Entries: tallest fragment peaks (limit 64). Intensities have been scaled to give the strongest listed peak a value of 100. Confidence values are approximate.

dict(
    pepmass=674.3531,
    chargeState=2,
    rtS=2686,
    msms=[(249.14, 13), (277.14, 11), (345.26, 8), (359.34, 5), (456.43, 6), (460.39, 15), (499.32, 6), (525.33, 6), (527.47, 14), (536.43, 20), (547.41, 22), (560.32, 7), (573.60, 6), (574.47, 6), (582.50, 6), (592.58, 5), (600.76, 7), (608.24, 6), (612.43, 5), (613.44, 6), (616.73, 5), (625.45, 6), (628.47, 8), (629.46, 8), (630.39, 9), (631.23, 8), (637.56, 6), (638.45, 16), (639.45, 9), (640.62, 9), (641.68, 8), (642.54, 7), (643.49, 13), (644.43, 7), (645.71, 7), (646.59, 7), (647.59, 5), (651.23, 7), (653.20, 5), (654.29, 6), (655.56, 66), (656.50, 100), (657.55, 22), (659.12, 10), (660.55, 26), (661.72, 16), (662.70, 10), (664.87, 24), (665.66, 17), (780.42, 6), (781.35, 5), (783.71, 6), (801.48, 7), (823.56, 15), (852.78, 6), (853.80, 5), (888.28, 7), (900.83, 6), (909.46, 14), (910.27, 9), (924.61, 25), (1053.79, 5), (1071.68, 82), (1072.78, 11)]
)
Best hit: YIFTM[Dioxidation]LSTLAR, high
Modifications: dioxidation on M5
Molecular formula: C61H98N14O18S
Explained intensity: 35%
Bond coverage: 7 of 10
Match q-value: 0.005
Species: Homo sapiens
Neutral mass: 1346.692 Da
Ion assignments: 249.14 (a(2)), 277.14 (b(2)), 359.34 (y(3)), 460.39 (y(4)), 525.33 (b(4)), 527.47 (y(9)-H2O²⁺), 536.43 (y(9)²⁺), 547.41 (y(5)), 643.49 (y(6)-NH3), 644.43 (y(6)-NH3 M+1), 660.55 (y(6)), 801.48 (b(6)), 823.56 (y(7)), 924.61 (y(8)), 1071.68 (y(9)), 1072.78 (y(9) M+1)

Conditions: Species of origin: Homo sapiens. The study maps proteins bound to the long non-coding RNA TUG1 in HEK293T cells by CRISPR-guided proximity biotinylation (CARPID) followed by quantitative mass spectrometry, under normal conditions and after camptothecin treatment. MALAT1-targeted CARPID serves as a specificity comparison. Recorded for this sample: strain: HEK293T; material: cells; treatment: bait: MALAT1-targeting guide RNA; method: CARPID proximity labelling, LC-MS/MS. The peptides come from proteins digested with trypsin. Low-resolution MS/MS; allow 0.5 m/z on fragment masses.